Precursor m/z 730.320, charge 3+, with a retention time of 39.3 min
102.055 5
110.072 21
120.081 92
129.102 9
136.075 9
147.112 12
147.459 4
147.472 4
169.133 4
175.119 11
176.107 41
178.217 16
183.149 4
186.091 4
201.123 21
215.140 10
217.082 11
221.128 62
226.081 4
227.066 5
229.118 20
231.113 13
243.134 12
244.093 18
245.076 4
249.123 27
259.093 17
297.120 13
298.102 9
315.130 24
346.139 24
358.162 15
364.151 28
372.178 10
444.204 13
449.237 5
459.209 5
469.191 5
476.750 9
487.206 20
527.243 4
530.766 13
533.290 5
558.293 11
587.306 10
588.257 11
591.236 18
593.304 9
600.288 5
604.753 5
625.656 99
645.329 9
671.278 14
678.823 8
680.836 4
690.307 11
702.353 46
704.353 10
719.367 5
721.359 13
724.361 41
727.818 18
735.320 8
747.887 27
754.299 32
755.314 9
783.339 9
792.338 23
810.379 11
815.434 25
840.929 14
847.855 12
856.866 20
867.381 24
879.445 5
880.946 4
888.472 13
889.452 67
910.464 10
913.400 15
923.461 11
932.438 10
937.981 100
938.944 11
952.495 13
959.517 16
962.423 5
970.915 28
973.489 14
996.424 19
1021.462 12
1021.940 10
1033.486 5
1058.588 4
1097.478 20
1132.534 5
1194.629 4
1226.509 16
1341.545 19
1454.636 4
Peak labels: 147.112 -> y1 +K | 444.204 -> y3 +C[Carbamidomethyl]H | 591.236 -> y4 +M[Oxidation] | 754.299 -> y5 +Y | 867.381 -> y6 +L | 996.424 -> y7 +E | 1097.478 -> y8 +T | 1226.509 -> y9 +E | 1341.545 -> y10 +D | 671.278 -> y10(2+) | 1454.636 -> y11 +L | 727.818 -> y11(2+) | 792.338 -> y12(2+) +E | 856.866 -> y13(2+) +E | 913.400 -> y14(2+) +L | 970.915 -> y15(2+) +D | 249.123 -> b2 +FT | 364.151 -> b3 +D | 735.320 -> b6 +LEE | 129.102 -> y1-H2O | 527.243 -> y4-CH4SO | 690.307 -> y5-CH4SO | 932.438 -> y7-CH4SO | 1033.486 -> y8-CH4SO | 604.753 -> y9-H2O(2+) | 783.339 -> y12-H2O(2+) | 847.855 -> y13-H2O(2+) | 231.113 -> b2-H2O | 346.139 -> b3-H2O | 588.257 -> b5-H2O | 221.128 -> a2 | 358.162 -> internal DLE | 372.178 -> internal LEE | 459.209 -> internal TDLE | 487.206 -> internal DLEE | 102.055 -> imm(E) | 110.072 -> imm(H) | 120.081 -> imm(F) | 136.075 -> imm(Y) | 755.314 -> y5 iso1
Likeliest peptide: FTDLEELDETELYM[Oxidation]C[Carbamidomethyl]HK
Assignment confidence: 99%
Mods: oxidation on M14 and carbamidomethylation on C15
Chemical formula: C94H141N21O35S2
Theoretical neutral mass: 2187.9340 Da
Backbone bonds with an ion: 14 of 16
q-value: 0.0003
Observed mass: 2187.938 Da
Termini: one end was not made by the enzyme
Residues whose order the peaks leave open: F1-T2, C15-H16

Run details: Sample conditions: run type: standard; material: synthetic tryptic peptide pool. The peptide ions were fragmented by HCD; the mass spectrometer was Orbitrap Fusion ETD. The peptides are synthetic standards.